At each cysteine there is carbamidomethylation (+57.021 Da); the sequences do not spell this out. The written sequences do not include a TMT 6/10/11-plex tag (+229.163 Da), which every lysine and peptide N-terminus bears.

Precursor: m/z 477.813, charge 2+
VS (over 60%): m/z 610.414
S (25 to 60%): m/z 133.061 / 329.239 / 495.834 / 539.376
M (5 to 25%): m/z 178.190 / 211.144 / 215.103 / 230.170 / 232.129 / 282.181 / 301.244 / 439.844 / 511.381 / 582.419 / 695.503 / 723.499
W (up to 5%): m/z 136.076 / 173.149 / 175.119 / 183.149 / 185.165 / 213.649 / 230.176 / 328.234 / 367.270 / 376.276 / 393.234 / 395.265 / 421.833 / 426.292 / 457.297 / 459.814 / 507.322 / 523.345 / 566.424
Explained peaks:
- 610.414: b4
- 329.239: b1
- 539.376: b3
- 133.061: y1
- 723.499: b5
- 301.244: a1
- 230.170: intact tag
- 582.419: a4
- 282.181: PLA internal
- 232.129: y2
- 215.103: y2-NH3
- 695.503: a5
- 511.381: a3
- 211.144: PL internal
- 426.292: b2
- 183.149: PL-CO internal
- 395.265: PLAI internal
Possible peptides: {"VPLAIVN": 0.98}
Mods: only the fixed ones
Share of listed intensity explained: 77%
Cleavages seen: 6 of 6
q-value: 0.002
Source protein: Cytoplasmic dynein 1 heavy chain 1 (DYNC1H1, Q14204)
Taxon: Homo sapiens
Neutral mass: 953.611 Da
Peptide ends: one end was not made by the enzyme
Order not shown by the fragments: none

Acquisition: Source organism: Homo sapiens. The protease used was trypsin. Tandem mass spectra were obtained on Q Exactive by means of HCD fragmentation.